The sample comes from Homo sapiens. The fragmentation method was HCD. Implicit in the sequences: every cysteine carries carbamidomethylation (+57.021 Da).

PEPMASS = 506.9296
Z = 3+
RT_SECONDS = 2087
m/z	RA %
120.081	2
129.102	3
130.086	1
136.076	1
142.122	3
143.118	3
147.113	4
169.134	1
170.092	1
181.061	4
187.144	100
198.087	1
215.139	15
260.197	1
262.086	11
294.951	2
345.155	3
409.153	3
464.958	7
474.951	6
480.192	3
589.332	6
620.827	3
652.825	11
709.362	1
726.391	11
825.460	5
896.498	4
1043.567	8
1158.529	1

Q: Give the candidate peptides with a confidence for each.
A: TINM[Oxidation]FAVHNSQLK
P(correct): 99%

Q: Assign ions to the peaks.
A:
147.113 → y1
260.197 → y2
589.332 → y5
726.391 → y6
825.460 → y7
896.498 → y8
1043.567 → y9
652.825 → y11^2+
709.362 → y12^2+
215.139 → b2
129.102 → y1-H2O
130.086 → y1-NH3
620.827 → y11-CH4SO^2+
187.144 → a2
262.086 → internal NM[Oxidation]
409.153 → internal NM[Oxidation]F
480.192 → internal NM[Oxidation]FA
120.081 → F immonium